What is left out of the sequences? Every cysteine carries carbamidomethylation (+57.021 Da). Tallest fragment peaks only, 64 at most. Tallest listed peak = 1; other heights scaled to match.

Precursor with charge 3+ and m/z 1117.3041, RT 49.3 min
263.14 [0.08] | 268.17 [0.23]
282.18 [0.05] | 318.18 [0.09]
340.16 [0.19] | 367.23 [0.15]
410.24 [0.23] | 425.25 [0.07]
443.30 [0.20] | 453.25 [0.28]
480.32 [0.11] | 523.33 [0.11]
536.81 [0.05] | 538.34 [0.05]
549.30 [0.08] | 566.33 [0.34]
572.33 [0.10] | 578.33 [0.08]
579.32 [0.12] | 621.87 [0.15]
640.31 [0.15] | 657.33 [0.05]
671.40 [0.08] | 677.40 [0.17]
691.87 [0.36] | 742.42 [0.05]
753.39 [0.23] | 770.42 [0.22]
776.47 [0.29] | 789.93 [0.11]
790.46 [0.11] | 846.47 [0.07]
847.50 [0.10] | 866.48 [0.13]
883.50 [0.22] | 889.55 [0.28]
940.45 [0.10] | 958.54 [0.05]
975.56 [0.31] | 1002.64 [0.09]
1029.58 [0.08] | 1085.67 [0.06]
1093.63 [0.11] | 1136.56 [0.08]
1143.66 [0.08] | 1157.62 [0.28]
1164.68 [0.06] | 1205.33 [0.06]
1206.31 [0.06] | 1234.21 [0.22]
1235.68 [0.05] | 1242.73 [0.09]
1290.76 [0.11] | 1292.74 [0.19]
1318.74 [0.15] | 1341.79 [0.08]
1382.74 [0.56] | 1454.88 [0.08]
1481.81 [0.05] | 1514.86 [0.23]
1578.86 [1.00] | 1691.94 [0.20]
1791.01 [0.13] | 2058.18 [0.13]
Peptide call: GFLPQNILPLAQPAVVLPVPQPEIM(+15.99)EVPKAK (confident)
Mass error: +0.6 ppm
Intensity explained: 71%
Source protein: Beta-casein (CSN2, P05814)
Residues: 75-105
Protein's organism: Homo sapiens
Observed mass: 3348.890 Da
Fragment ions: 443.30 [y4], 1157.62 [y10], 579.32 [y10++], 1382.74 [y12], 691.87 [y12++], 1481.81 [y13], 1578.86 [y14], 789.93 [y14++], 1691.94 [y15], 846.47 [y15++], 1791.01 [y16], 2058.18 [y19], 1029.58 [y19++], 1234.21 [y23++], 1290.76 [y24++], 318.18 [b3], 657.33 [b6], 770.42 [b7], 883.50 [b8], 1093.63 [b10], 1164.68 [b11], 1292.74 [b12], 1318.74 [y12-CH4SO], 1514.86 [y14-CH4SO], 640.31 [b6-NH3], 753.39 [b7-NH3], 866.48 [b8-NH3], 742.42 [a7], 268.17 [int(PAV)], 282.18 [int(PLA)], 340.16 [int(PQN)], 367.23 [int(PAVV)], 410.24 [int(PLAQ)], 453.25 [int(LPQN)], 480.32 [int(PAVVL)], 566.33 [int(PQNIL)], 578.33 [int(PLAQPA)]

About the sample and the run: Sample origin: Homo sapiens. Breast milk peptide extracts analysed by HPLC-high resolution MS/MS on a Q Exactive instrument; peptides matched to bovine milk proteins. Conditions of this sample: material: breast milk. Fragmentation | HCD.